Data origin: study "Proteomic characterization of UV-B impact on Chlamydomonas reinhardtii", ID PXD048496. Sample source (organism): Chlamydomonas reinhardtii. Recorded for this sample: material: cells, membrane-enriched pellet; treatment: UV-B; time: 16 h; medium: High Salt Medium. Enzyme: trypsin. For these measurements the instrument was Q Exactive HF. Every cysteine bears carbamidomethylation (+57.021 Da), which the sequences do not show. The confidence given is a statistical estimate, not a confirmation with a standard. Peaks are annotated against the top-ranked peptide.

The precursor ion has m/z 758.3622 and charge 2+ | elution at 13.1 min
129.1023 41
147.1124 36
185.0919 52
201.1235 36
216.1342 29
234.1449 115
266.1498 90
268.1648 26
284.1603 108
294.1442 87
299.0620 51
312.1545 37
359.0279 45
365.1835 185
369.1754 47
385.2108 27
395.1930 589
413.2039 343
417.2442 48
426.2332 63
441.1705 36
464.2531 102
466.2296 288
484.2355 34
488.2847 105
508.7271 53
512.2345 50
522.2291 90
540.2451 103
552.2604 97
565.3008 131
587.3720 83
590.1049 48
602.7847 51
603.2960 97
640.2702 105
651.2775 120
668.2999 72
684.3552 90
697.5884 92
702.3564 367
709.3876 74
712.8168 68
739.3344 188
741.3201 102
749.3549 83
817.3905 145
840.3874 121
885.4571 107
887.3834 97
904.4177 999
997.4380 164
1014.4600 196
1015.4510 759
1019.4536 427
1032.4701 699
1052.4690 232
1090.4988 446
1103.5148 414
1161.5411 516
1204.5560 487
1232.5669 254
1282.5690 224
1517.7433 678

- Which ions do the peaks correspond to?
  147.1124 [y1] | 417.2442 [y5] | 488.2847 [y6] | 1019.4536 [y11] | 1090.4988 [y12] | 1161.5411 [y13] | 1232.5669 [y14] | 185.0919 [b2] | 284.1603 [b3] | 426.2332 [b5] | 129.1023 [y1-H2O] | 201.1235 [y2-NH3] | 266.1498 [b3-H2O] | 749.3549 [prec-H2O^2]

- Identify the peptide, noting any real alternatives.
  1. SPVAAASEEADAGAAAK [probable, 90%]